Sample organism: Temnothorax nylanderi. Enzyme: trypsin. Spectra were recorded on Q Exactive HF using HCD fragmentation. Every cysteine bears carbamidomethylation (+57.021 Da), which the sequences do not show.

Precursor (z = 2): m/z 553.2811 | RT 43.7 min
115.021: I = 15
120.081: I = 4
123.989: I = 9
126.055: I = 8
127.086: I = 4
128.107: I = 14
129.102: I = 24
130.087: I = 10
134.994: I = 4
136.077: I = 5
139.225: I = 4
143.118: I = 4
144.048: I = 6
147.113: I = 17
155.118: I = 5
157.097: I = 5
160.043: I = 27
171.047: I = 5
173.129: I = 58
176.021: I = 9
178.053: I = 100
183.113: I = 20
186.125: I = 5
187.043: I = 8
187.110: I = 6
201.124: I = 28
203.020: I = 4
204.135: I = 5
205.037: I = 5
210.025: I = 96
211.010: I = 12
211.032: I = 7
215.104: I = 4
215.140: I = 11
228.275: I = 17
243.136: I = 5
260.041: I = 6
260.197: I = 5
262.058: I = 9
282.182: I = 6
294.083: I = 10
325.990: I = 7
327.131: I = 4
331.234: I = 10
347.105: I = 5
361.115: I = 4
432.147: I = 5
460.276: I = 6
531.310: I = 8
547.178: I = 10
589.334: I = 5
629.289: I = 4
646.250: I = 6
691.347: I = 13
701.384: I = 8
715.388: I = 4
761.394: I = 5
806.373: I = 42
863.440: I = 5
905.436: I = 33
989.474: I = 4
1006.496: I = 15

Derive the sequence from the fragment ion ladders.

Neutral mass 1104.548 Da (precursor m/z 553.2811, 2+).

Starting from water plus a proton (19.018), the y series reads from the C-terminus:
y1 147.113: +128.095 = K
y2 260.197: +113.084 = L/I
y3 331.234: +71.037 = A
y4 460.276: +129.042 = E
y5 531.310: +71.034 = A
y6 691.347: +160.037 = C(+57.02)
y7 806.373: +115.026 = D
y8 905.436: +99.063 = V
y9 1006.496: +101.060 = T
From the last y ion to the whole peptide (MH+): 99.06 = V

The peptide in the match is VTVDCAEAIK, at 1104.549 Da by calculation. The masses do not tell L from I, so that choice is not read from the ladders.

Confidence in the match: 0.99
Labelled peaks: 173.129: a2 | 806.373: y7 | 905.436: y8 | 201.124: b2 | 129.102: y1-H2O | 183.113: b2-H2O | 147.113: y1 | 1006.496: y9 | 691.347: y6 | 331.234: y3 | 130.087: y1-NH3 | 531.310: y5 | 282.182: b3-H2O | 460.276: y4 | 260.197: y2 | 347.105: internal DCA | 361.115: internal CAE